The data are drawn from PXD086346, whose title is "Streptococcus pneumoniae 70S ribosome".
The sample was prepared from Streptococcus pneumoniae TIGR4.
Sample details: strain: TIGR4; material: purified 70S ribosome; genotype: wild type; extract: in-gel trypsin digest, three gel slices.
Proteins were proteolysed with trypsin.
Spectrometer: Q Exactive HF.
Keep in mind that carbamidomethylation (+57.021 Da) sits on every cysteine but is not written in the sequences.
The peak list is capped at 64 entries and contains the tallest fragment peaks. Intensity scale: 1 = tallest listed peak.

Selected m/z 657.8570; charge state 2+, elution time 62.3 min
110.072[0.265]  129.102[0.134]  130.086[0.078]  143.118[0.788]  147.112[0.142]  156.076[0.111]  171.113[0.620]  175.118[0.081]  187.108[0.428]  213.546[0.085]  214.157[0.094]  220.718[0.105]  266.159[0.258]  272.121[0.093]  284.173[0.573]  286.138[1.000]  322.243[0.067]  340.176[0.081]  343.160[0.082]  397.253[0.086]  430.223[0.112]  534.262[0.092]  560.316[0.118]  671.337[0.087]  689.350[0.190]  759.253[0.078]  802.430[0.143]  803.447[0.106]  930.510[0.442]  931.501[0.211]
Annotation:
286.138	b3
143.118	a2
171.113	b2
284.173	y2
930.510	y8
110.072	imm(H)
266.159	y2-H2O
689.350	y5
802.430	y6
147.112	y1
129.102	y1-H2O
560.316	y4
272.121	internal DVG
397.253	y3
343.160	internal DVGA
130.086	y1-NH3
Interpretation: GLDVGAIEYIHK [0.99]
Calculated mass: 1313.6980 Da; Precursor error: +1.1 ppm; Bond coverage: 9 of 11; Protein's organism: Streptococcus pneumoniae; Order not fixed by the main ion series: G1-L2, G5-A6